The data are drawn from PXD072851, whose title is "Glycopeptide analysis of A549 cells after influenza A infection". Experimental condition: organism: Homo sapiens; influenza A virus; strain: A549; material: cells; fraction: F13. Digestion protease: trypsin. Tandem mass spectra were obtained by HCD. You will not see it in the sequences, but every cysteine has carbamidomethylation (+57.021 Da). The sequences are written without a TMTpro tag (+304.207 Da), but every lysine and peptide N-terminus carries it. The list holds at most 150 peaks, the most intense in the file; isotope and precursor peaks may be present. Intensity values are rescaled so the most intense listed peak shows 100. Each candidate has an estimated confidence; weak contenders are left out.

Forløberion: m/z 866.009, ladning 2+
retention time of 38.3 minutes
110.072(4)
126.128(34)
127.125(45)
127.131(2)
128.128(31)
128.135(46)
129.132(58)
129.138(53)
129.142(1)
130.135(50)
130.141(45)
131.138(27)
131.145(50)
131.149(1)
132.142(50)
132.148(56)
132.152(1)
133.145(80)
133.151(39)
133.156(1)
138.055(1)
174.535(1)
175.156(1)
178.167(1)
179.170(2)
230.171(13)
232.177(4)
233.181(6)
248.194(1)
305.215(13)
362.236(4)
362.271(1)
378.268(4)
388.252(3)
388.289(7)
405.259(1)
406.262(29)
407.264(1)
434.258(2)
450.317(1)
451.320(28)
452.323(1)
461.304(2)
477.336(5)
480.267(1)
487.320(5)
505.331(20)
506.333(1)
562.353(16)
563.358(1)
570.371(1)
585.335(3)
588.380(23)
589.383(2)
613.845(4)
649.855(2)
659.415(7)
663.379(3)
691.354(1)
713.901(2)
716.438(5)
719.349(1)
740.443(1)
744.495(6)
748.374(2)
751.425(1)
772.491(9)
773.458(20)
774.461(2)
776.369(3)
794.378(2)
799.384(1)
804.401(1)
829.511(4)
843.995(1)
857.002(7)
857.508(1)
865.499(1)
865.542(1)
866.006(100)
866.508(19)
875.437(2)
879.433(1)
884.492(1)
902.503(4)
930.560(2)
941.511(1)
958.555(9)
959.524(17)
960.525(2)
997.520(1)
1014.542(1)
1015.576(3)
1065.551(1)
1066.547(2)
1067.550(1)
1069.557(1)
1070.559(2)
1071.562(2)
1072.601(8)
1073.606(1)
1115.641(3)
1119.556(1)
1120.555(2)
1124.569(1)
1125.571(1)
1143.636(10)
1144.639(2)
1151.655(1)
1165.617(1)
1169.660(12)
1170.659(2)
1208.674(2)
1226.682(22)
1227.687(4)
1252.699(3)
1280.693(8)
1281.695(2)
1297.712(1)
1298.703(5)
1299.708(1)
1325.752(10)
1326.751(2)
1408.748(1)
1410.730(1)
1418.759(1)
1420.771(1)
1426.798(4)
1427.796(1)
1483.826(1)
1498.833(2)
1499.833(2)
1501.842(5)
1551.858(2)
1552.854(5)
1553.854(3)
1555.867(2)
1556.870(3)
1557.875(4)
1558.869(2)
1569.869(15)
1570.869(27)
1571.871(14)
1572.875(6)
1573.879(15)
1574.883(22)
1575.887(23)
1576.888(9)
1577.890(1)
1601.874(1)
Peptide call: TVGPLGEGGAHK (firm)
Backbone bonds with an ion: 10 of 11 | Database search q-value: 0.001 | Specificity: one end was not made by the enzyme | Order not shown by the fragments: P4-L5
Marked peaks: immonium H (110.072), tag reporter (126.128), tag reporter (127.125), tag reporter (127.131), tag reporter (128.128), tag reporter (128.135), tag reporter (129.132), tag reporter (129.138), tag reporter (129.142), tag reporter (130.135), tag reporter (130.141), tag reporter (131.138), tag reporter (131.145), tag reporter (131.149), tag reporter (132.142), tag reporter (132.148), tag reporter (132.152), tag reporter (133.145), tag reporter (133.151), tag reporter (133.156), tag ion (305.215), a1 (378.268), b1 (406.262), b1 isotope (407.264), y1 (451.320), y1 isotope (452.323), a2 (477.336), y7 2+ (480.267), b2-H2O (487.320), b2 (505.331), b2 isotope (506.333), b3 (562.353), b3 isotope (563.358), y2-H2O (570.371), y9 2+ (585.335), y2 (588.380), y2 isotope (589.383), y10 2+ (613.845), y11 2+ (663.379), y4 (716.438), a5 (744.495), b5 (772.491), y5 (773.458), y5 isotope (774.461), b6 (829.511), precursor-H2O 2+ (857.002), precursor-H2O 2+ isotope (857.508), precursor 2+ (866.006), precursor 2+ isotope (866.508), y6-H2O (884.492), y6 (902.503), a7 (930.560), y7-H2O (941.511), b7 (958.555), y7 (959.524), y7 isotope (960.525), b8 (1015.576), b9 (1072.601), b9 isotope (1073.606), a10 (1115.641), b10 (1143.636), b10 isotope (1144.639), y9-H2O (1151.655), y9 (1169.660), y9 isotope (1170.659), y10-H2O (1208.674), y10 (1226.682), y10 isotope (1227.687), a11 (1252.699), b11 (1280.693), b11 isotope (1281.695), y11 (1325.752), y11 isotope (1326.751)